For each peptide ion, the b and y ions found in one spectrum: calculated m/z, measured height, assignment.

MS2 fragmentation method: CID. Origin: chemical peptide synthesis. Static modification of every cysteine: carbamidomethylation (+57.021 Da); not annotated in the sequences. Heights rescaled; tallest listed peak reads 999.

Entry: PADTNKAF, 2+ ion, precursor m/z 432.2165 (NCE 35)
166.086 410 y1
169.097 270 b2
237.123 260 y2
284.124 220 b3
314.158 50 b6(2+)
348.172 20 y6(2+)
349.677 999 b7(2+)
365.218 50 y3
383.690 20 y7(2+)
385.172 70 b4
479.261 80 y4
499.215 70 b5
580.309 200 y5
627.310 480 b6
695.336 889 y6
698.347 350 b7
766.373 310 y7

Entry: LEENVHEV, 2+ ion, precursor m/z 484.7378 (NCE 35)
243.134 440 b2
247.129 10 y2
372.177 70 b3
384.188 210 y3
426.198 160 b7(2+)
428.196 20 y7(2+)
585.288 70 b5
597.299 170 y5
722.347 50 b6
726.342 999 y6
851.389 20 b7
855.384 110 y7

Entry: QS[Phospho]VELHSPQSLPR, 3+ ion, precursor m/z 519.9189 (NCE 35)
175.119 80 y1
193.132 10 y3(2+)
236.648 30 y4(2+)
272.172 320 y2
296.064 20 b2
300.677 40 y5(2+)
349.203 749 y6(2+)
385.256 210 y3
387.663 70 b6(2+)
392.719 310 y7(2+)
395.133 20 b3
431.179 360 b7(2+)
461.249 480 y8(2+)
472.288 999 y4
479.705 60 b8(2+)
517.791 10 y9(2+)
524.175 10 b4
543.734 20 b9(2+)
582.312 659 y10(2+)
587.250 70 b10(2+)
600.346 150 y5
631.846 170 y11(2+)
637.259 30 b5
643.792 30 b11(2+)
692.319 110 b12(2+)
697.399 410 y6
715.345 90 y12(2+)
774.318 30 b6
784.431 260 y7
861.350 30 b7

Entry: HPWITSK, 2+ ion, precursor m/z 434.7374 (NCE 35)
147.113 40 y1
234.145 50 y2
235.119 350 b2
335.193 50 y3
366.208 909 y6(2+)
448.277 60 y4
534.282 20 b4
634.356 340 y5
635.330 150 b5
722.362 70 b6
731.409 999 y6

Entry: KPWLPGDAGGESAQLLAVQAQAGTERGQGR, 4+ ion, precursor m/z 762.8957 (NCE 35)
397.713 80 b7(2+)
402.210 50 y7(2+)
412.234 20 b3
417.220 20 y4
430.720 50 y8(2+)
433.232 20 b8(2+)
461.743 30 b9(2+)
466.239 40 y9(2+)
490.253 30 b10(2+)
514.610 20 y15(3+)
525.318 320 b4
530.268 90 y10(2+)
552.304 20 y16(3+)
554.775 140 b11(2+)
565.787 180 y11(2+)
573.322 20 y5
594.990 40 y17(3+)
598.291 90 b12(2+)
618.670 20 y18(3+)
622.371 30 b5
629.816 350 y12(2+)
633.809 260 b13(2+)
647.680 30 y19(3+)
679.393 809 b6
690.694 70 y20(3+)
697.839 240 b14(2+)
709.702 60 y21(3+)
714.869 999 y14(2+)
728.709 30 y22(3+)
752.388 40 y23(3+)
754.381 240 b15(2+)
771.411 549 y15(2+)
794.420 50 b7
803.412 20 y7
809.737 20 y25(3+)
810.923 210 b16(2+)
827.953 579 y16(2+)
842.088 130 y26(3+)
846.441 180 b17(2+)
860.433 20 y8
865.457 50 b8
879.783 30 y27(3+)
891.982 749 y17(2+)
895.975 80 b18(2+)
897.128 40 b27(3+)
922.478 50 b9
927.501 240 y18(2+)
939.814 10 b28(3+)
941.809 20 y28(3+)
958.821 10 b29(3+)
960.005 60 b19(2+)
971.017 390 y19(2+)
979.500 30 b10
995.523 40 b20(2+)
1035.538 50 y20(2+)
1059.529 30 y10
1064.049 40 y21(2+)
1092.559 70 y22(2+)
1095.071 20 b22(2+)
1108.542 60 b11
1123.582 20 b23(2+)
1128.078 10 y23(2+)
1195.574 10 b12
1266.611 60 b13